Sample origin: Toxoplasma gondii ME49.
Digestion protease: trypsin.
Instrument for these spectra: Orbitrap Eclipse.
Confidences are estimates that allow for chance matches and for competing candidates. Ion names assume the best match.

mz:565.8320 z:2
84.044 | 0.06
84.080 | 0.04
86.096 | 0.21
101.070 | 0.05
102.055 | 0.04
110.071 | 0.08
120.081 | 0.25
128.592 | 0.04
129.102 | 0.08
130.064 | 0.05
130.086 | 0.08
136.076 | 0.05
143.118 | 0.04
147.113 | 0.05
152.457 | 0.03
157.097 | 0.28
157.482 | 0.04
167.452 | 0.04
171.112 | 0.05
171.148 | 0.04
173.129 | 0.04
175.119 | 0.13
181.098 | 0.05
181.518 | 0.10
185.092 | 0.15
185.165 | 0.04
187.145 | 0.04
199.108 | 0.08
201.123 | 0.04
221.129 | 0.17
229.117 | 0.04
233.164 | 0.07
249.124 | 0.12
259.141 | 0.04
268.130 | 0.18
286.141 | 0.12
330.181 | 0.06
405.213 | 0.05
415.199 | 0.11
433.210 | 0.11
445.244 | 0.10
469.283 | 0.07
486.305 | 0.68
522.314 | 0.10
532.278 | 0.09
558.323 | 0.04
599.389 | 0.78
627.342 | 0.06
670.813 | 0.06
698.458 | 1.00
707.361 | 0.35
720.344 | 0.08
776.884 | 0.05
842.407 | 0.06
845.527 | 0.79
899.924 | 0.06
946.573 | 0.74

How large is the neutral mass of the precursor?
1129.649 Da, found by subtracting 1.00728 from the m/z and multiplying the difference by 2.

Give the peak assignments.
86.096 is immonium L/I, 120.081 is immonium F, 157.097 is a2+, 171.112 is int PT-CO, 175.119 is y1+, 181.098 is int PT-H2O, 185.092 is b2+, 199.108 is int PT, 221.129 is int TF-CO, 249.124 is int TF, 259.141 is y2-NH3+, 268.130 is b3-H2O+, 286.141 is b3+, 405.213 is a4+, 415.199 is b4-H2O+, 433.210 is b4+, 445.244 is int PTFV, 469.283 is y4-NH3+, 486.305 is y4+, 522.314 is y9++, 532.278 is b5+, 599.389 is y5+, 698.458 is y6+, 845.527 is y7+, 946.573 is y8+

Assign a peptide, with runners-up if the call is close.
1. SPTFVLPLTR: secure

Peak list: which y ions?
y1, y4, y5, y6, y7, y8 and y9.

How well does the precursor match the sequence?
The deviation from the calculated m/z of 565.8320 is -0.1 ppm.

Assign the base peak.
m/z 698.458 represents y6+, namely the last 6 residues (VLPLTR), charge 1+.